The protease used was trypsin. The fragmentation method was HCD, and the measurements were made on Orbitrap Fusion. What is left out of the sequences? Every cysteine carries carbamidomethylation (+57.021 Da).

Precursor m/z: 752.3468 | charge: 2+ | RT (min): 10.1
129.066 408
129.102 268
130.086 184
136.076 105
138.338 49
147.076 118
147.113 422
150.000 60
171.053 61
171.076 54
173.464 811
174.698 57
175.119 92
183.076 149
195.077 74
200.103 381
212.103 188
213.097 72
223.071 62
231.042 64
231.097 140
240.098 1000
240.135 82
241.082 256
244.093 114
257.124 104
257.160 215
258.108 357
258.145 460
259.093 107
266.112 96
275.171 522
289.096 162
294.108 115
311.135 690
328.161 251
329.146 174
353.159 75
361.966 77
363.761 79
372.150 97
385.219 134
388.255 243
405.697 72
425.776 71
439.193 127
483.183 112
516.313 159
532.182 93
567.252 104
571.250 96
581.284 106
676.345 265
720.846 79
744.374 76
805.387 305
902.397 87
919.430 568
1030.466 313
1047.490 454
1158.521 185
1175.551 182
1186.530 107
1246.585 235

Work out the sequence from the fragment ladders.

Precursor (2+) at m/z 752.3468: neutral mass 1502.679 Da.

y series, C-terminal residue first, counted from water plus a proton (19.018):
y1 147.113: +128.095 = K
y2 275.171: +128.058 = Q
y3 388.255: +113.084 = L/I
y4 516.313: +128.058 = Q
y5 676.345: +160.032 = C(+57.02)
y6 805.387: +129.042 = E
y7 919.430: +114.043 = N
y8 1047.490: +128.060 = Q
y9 1175.551: +128.061 = Q
y10 1246.585: +71.034 = A
Between the last y ion and the whole peptide (MH+): 257.10 = possibly A + W, or C(+57.02) + P, or E + Q

b series, read from the N-terminus, starting from a proton (1.007):
b2 258.108: +257.101 = possibly A + W, or C(+57.02) + P, or E + Q
b3 329.146: +71.038 = A

Reading, N- to C-terminus: <gap 257.101>AQQNECQLQK (unresolved stretches are given as masses). I and L are not distinguished.

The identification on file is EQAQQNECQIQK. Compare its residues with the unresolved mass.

257.101 = EQ (calculated 257.101)
Peptide mass: 1502.678 Da (calculated).

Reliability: 0.99
Labelled peaks: 147.113: y1+; 275.171: y2+; 388.255: y3+; 516.313: y4+; 676.345: y5+; 805.387: y6+; 919.430: y7+; 1047.490: y8+; 1175.551: y9+; 1246.585: y10+; 258.108: b2+; 329.146: b3+; 129.102: y1-H2O+; 130.086: y1-NH3+; 257.160: y2-H2O+; 258.145: y2-NH3+; 902.397: y7-NH3+; 1030.466: y8-NH3+; 1158.521: y9-NH3+; 240.098: b2-H2O+; 241.082: b2-NH3+; 311.135: b3-H2O+; 439.193: b4-H2O+; 567.252: b5-H2O+; 200.103: int QA; 244.093: int NE; 257.124: int QQ; 289.096: int CQ; 328.161: int QAQ; 372.150: int QNE; 532.182: int QNEC